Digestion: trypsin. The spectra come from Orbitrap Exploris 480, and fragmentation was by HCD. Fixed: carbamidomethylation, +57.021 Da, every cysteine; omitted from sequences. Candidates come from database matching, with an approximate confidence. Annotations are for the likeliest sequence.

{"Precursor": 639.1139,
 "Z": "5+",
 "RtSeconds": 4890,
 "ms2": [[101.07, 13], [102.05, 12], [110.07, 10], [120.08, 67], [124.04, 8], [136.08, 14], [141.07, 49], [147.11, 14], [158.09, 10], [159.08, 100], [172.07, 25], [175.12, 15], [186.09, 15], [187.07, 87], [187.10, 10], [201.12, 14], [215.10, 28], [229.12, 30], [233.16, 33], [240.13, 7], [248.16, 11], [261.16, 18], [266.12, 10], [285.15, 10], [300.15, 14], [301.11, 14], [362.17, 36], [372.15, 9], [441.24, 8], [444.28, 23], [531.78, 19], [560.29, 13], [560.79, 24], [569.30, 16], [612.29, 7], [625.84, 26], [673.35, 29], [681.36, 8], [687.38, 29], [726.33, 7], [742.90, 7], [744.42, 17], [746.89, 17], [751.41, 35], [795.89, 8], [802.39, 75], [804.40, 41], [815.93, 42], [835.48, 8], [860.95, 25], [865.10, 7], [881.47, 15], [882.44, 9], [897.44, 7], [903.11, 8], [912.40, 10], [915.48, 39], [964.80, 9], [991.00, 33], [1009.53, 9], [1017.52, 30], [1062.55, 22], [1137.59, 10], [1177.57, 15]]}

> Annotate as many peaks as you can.
159.08 a(2)
187.07 b(2)
120.08 Imm-F
804.40 y(13)²⁺
991.00 y(16)²⁺
229.12 ID internal
625.84 y(10)²⁺
860.95 y(14)²⁺
560.79 y(9)-NH3²⁺
746.89 y(12)²⁺
744.42 y(6)
569.30 y(9)²⁺
186.09 AN internal
881.47 y(7)
175.12 y(1)
201.12 ID-CO internal
136.08 Imm-Y
300.15 b(3)
301.11 DAN internal
101.07 Imm-Q
102.05 Imm-E
110.07 Imm-H
1137.59 y(9)
266.12 QH internal
158.09 y(1)-NH3
372.15 DANA internal
1009.53 y(8)
964.80 y(24)³⁺
441.24 y(7)²⁺
681.36 y(11)-NH3²⁺
795.89 y(13)-NH3²⁺

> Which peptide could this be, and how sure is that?
GEIDANAFQHQPYLDNQIQQHGYHIVR
Probability correct: 0.99
Another precursor seems to contribute: VDFLENDPVTK (2+), giving y(1) 147.11, b(2) 215.10, y(2) 248.16, b(3) 362.17, y(4) 444.28, y(6) 673.35, y(7) 802.39, y(8) 915.48, y(9) 1062.55, y(10) 1177.57